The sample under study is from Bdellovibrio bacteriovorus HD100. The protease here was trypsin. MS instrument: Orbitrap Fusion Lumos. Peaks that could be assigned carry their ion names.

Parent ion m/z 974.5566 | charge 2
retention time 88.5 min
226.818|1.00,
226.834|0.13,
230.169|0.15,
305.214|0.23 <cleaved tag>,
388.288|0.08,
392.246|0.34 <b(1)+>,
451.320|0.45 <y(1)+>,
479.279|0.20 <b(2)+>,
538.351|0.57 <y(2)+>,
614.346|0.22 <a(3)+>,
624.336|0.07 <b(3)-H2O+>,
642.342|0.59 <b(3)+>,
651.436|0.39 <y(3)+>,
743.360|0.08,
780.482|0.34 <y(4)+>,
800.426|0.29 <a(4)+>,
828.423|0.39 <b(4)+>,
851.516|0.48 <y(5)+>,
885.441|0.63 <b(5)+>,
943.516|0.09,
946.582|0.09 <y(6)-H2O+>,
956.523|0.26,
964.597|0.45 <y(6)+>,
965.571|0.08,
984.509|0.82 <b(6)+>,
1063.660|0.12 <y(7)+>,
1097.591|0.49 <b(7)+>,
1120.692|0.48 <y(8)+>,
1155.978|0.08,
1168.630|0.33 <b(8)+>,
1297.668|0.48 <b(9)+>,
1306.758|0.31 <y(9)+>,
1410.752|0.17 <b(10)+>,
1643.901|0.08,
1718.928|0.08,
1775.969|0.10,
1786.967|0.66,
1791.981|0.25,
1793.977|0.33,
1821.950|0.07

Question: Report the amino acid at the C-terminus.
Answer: The residue is lysine (K).

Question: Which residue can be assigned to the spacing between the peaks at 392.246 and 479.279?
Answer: Measured gap 87.033 versus residue mass 87.032: a match to serine (S).

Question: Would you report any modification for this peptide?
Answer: Yes, list a TMTpro tag on the N-terminus and a TMTpro tag on K12.

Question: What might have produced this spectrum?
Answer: (tmtpro)-SSYWGVLAELSK(tmtpro) [99%]

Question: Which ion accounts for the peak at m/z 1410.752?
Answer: Ion: b(10)+. m/z: 1410.752. Corresponds to the first 10 residues (SSYWGVLAEL), charge 1+.